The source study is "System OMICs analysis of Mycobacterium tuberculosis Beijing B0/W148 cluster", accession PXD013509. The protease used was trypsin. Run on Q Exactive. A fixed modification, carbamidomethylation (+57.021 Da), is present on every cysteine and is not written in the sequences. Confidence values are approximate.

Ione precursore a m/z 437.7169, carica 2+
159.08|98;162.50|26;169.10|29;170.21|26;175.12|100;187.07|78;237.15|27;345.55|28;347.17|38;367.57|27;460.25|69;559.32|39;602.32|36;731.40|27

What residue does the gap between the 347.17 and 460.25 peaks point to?
Between the peaks lies a gap of 113.08, matching leucine or isoleucine (L/I), for which the residue mass is 113.08.

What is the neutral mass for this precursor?
Taking the proton mass 1.00728 off the m/z and then multiplying by 2 gives 873.419 Da.

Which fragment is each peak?
175.12 is y1, 347.17 is y3, 460.25 is y4, 559.32 is y5, 187.07 is b2, 159.08 is a2

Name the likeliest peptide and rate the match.
DAEVLGDR - 99%